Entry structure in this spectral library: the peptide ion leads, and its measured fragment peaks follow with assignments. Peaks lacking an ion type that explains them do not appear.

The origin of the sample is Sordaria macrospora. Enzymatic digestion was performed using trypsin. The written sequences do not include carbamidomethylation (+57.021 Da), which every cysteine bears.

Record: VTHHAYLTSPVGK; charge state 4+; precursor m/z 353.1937
<peaks>
110.069: 12 "imm H"
129.102: 69 "y(1)-18"
130.086: 17 "y(1)-17"
136.076: 28 "imm Y"
147.113: 30 "y(1)"
169.133: 24 "PV-28 internal"
173.129: 8 "a(2)"
186.123: 25 "y(2)-18"
187.108: 6 "y(2)-17"
197.128: 14 "PV internal"
200.631: 27 "y(4)^2"
204.134: 100 "y(2)"
239.114: 4 "TH internal"
275.126: 3 "HH internal"
303.201: 45 "y(3)"
338.183: 5 "b(3)"
355.174: 10 "b(6)^2"
372.169: 3 "HAY internal"
376.174: 3 "THH internal"
400.254: 43 "y(4)"
411.717: 10 "b(7)^2"
447.212: 4 "THHA internal"
453.236: 10 "b(8)-18^2"
487.284: 4 "y(5)"
496.753: 4 "b(9)-18^2"
546.276: 27 "b(5)"
681.344: 6 "a(6)"
709.339: 55 "b(6)"
822.424: 10 "b(7)"
905.456: 5 "b(8)-18"
</peaks>
Probability: 99%

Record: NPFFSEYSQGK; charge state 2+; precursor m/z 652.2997
<peaks>
101.070: 8 "imm Q"
120.081: 62 "imm F"
129.102: 21 "y(1)-18"
130.086: 6 "y(1)-17"
136.076: 15 "imm Y"
147.113: 9 "y(1)"
184.107: 10 "a(2)"
186.123: 5 "y(2)-18"
195.076: 15 "b(2)-17"
204.134: 20 "y(2)"
212.102: 18 "b(2)"
217.081: 4 "SE internal"
217.134: 23 "PF-28 internal"
245.128: 20 "PF internal"
314.185: 3 "y(3)-18"
315.165: 9 "y(3)-17"
332.193: 8 "y(3)"
341.160: 15 "b(3)-18"
342.145: 35 "b(3)-17"
359.171: 32 "b(3)"
380.145: 3 "SEY internal"
392.195: 3 "PFF internal"
419.224: 27 "y(4)"
489.209: 3 "b(4)-17"
582.286: 27 "y(5)"
595.276: 16 "y(10)^2"
711.332: 23 "y(6)"
780.348: 4 "y(7)-18"
798.361: 90 "y(7)"
927.420: 8 "y(8)-18"
945.428: 100 "y(8)"
1092.502: 39 "y(9)"
</peaks>
Probability: 99%

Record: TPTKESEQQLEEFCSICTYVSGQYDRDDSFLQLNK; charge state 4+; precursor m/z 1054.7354
<peaks>
308.106: 3 "FC internal"
372.176: 4 "LEE internal"
374.240: 11 "y(3)"
485.271: 4 "y(4)-17"
502.299: 8 "y(4)"
615.386: 4 "y(5)"
755.355: 5 "b(7)-18"
773.365: 8 "b(7)"
849.486: 9 "y(7)"
849.905: 5 "y(14)^2"
884.400: 4 "b(8)-17"
889.385: 4 "b(15)-17^2"
901.424: 19 "b(8)"
964.503: 4 "y(8)"
1011.459: 3 "b(9)-18"
1012.462: 11 "b(9)-17"
1029.484: 36 "b(9)"
1125.536: 8 "b(10)-17"
1142.573: 24 "b(10)"
1146.530: 5 "y(19)-17^2"
1211.580: 9 "y(20)^2"
1235.637: 11 "y(10)"
1254.570: 7 "b(11)-17"
1255.093: 16 "y(21)^2"
1271.610: 28 "b(11)"
1326.583: 4 "y(22)-17^2"
1335.111: 10 "y(22)^2"
1383.622: 3 "b(12)-17"
1400.633: 32 "b(12)"
1408.620: 7 "y(23)^2"
1464.623: 5 "y(24)-17^2"
1473.146: 3 "y(24)^2"
1547.719: 6 "b(13)"
1768.795: 5 "y(15)-17"
1785.832: 37 "y(15)"
1884.911: 37 "y(16)"
2047.971: 40 "y(17)"
2149.016: 54 "y(18)"
2309.057: 100 "y(19)"
2422.127: 40 "y(20)"
2492.123: 7 "y(21)-17"
2509.136: 80 "y(21)"
2652.196: 9 "y(22)-17"
2669.163: 83 "y(22)"
2816.214: 44 "y(23)"
2945.264: 33 "y(24)"
3057.299: 11 "y(25)-17"
3074.317: 34 "y(25)"
3187.384: 9 "y(26)"
</peaks>
Probability: 99%

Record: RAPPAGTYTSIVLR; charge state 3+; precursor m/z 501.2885
<peaks>
136.076: 87 "imm Y"
163.102: 3 "b(3)^2"
175.119: 25 "y(1)"
211.628: 13 "b(4)^2"
228.145: 16 "b(2)"
237.121: 10 "TY-28 internal"
247.146: 4 "b(5)^2"
265.118: 7 "TY internal"
271.177: 6 "y(2)-17"
288.203: 12 "y(2)"
317.176: 7 "b(7)-18^2"
325.197: 15 "b(3)"
387.271: 39 "y(3)"
417.248: 5 "y(7)-18^2"
465.292: 13 "a(5)"
493.288: 33 "b(5)"
522.314: 5 "a(6)"
550.309: 46 "b(6)"
587.387: 96 "y(5)"
623.363: 21 "a(7)"
633.347: 44 "b(7)-18"
651.357: 47 "b(7)"
670.421: 3 "y(6)-18"
688.435: 100 "y(6)"
786.423: 14 "a(8)"
814.428: 15 "b(8)"
833.485: 11 "y(7)-18"
851.499: 38 "y(7)"
984.482: 8 "b(10)-18"
</peaks>
Probability: 99%

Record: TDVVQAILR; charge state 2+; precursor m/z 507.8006
<peaks>
72.079: 60 "imm V"
74.060: 11 "a(1)"
84.045: 1 "imm Q-17"
86.097: 7 "imm L/I"
101.071: 3 "imm Q"
158.093: 1 "y(1)-17"
171.149: 12 "VV-28 internal"
175.119: 17 "y(1)"
187.107: 3 "DV-28 internal"
189.087: 22 "a(2)"
199.144: 5 "VV internal"
200.102: 1 "QA internal"
215.103: 4 "DV internal"
217.081: 73 "b(2)"
228.133: 6 "VQ internal"
271.175: 5 "y(2)-17"
288.156: 7 "a(3)"
288.201: 8 "y(2)"
298.140: 6 "b(3)-18"
299.171: 4 "VQA internal"
313.186: 2 "QAI internal"
316.150: 47 "b(3)"
327.201: 1 "VVQ internal"
384.261: 2 "y(3)-17"
387.225: 2 "a(4)"
398.237: 2 "VVQA internal"
401.287: 9 "y(3)"
415.217: 4 "b(4)"
472.324: 44 "y(4)"
583.355: 11 "y(5)-17"
600.382: 97 "y(5)"
682.425: 2 "y(6)-17"
699.450: 100 "y(6)"
798.520: 40 "y(7)"
913.539: 6 "y(8)"
</peaks>
Probability: 99%

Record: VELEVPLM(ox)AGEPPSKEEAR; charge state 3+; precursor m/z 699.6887
<peaks>
183.149: 6 "PL-28 internal"
197.128: 3 "VP internal"
201.123: 26 "a(2)"
211.144: 5 "PL internal"
215.139: 6 "EL-28 internal"
225.123: 3 "EL-18 internal"
229.118: 44 "b(2)"
243.134: 20 "EL internal"
246.155: 7 "y(2)"
342.201: 12 "b(3)"
354.164: 4 "ELE-18 internal"
358.179: 14 "y(3)-17"
372.177: 5 "ELE internal"
375.202: 2 "y(3)"
405.145: 2 "M(ox)AGE internal"
429.215: 3 "PLM(ox)A internal"
443.252: 2 "a(4)"
471.244: 16 "b(4)"
486.232: 2 "y(4)-18"
615.280: 16 "PLM(ox)AGE internal"
719.360: 2 "y(6)"
732.374: 11 "y(14)-64^2"
764.378: 21 "y(14)^2"
781.905: 2 "y(15)-64^2"
813.902: 3 "y(15)^2"
816.421: 7 "y(7)"
896.451: 2 "y(8)-17"
913.473: 100 "y(8)"
934.969: 2 "y(17)^2"
1042.497: 3 "y(9)"
1099.541: 11 "y(10)"
1170.574: 19 "y(11)"
1253.605: 9 "y(12)-64"
1317.612: 12 "y(12)"
1430.681: 3 "y(13)"
1527.730: 4 "y(14)"
</peaks>
Probability: 99%